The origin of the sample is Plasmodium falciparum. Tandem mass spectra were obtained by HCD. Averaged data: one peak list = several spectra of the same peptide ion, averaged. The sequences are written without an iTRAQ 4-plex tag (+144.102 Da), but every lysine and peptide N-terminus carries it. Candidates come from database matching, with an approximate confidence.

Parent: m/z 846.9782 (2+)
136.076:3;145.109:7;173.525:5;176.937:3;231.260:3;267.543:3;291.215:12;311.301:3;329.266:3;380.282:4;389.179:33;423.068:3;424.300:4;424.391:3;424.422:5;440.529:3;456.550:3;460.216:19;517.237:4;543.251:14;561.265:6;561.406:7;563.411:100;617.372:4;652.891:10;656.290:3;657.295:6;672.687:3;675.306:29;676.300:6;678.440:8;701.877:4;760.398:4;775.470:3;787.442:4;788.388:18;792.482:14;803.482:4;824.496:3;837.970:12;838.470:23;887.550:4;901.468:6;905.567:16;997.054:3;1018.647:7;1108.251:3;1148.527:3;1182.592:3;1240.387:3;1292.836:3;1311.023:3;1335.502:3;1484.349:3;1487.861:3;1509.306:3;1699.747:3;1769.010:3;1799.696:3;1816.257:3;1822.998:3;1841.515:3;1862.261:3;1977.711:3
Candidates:
- EDATNLLNDKK (near certain, 99%)
Elemental formula: C64[13C]9H125N18[15N]3O24
Intensity explained: 73%
Order taken from the database: E1-D2
Assignments:
  291.215 y1
  563.411 y2
  678.440 y3
  792.482 y4
  905.567 y5
  1018.647 y6
  617.372 y8++
  652.891 y9++
  389.179 b2
  460.216 b3
  561.265 b4
  675.306 b5
  788.388 b6
  901.468 b7
  701.877 b10++
  887.550 y5-H2O
  543.251 b4-H2O
  657.295 b5-H2O
  760.398 a6
  837.970 precursor-H2O++
  838.470 precursor-NH3++
  145.109 cleaved tag
  676.300 b5 isotope